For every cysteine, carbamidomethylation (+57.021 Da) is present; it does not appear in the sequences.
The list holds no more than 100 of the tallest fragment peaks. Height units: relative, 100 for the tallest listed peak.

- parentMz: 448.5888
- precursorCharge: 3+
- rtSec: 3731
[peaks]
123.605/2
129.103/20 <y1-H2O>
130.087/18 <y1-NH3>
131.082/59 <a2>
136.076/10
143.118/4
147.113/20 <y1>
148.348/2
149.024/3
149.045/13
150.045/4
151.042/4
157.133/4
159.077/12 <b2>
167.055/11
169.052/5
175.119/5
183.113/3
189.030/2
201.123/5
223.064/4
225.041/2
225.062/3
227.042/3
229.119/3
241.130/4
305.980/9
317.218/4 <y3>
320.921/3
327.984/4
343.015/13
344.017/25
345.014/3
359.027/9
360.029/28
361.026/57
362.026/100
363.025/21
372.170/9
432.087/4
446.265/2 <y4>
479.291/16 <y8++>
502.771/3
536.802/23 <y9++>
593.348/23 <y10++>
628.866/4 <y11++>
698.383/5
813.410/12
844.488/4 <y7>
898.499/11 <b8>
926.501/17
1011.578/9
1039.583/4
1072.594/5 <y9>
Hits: {"SAIDILREEGIK": "high"}
PTMs: none
Formula: C58H102N16O20
Precursor error: -0.8 ppm
Intensity explained: 34%
Protein match: Ferredoxin/flavodoxin oxidoreductase,alpha subunit (CD630_01160, Q18CK8)
Position in protein: 264-275
Organism: Clostridioides difficile
Observed mass: 1342.745 Da
Order not fixed by the main ion series: L6-E8, G10-I11

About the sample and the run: The sample was sourced from Clostridioides difficile 630. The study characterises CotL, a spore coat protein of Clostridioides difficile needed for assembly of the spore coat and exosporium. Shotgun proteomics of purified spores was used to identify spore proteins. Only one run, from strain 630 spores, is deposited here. Conditions of this sample: strain: 630; material: spores; extract: total spore proteins, urea 8 M. The protease here was trypsin. Recorded with HCD fragmentation (instrument: Q Exactive HF).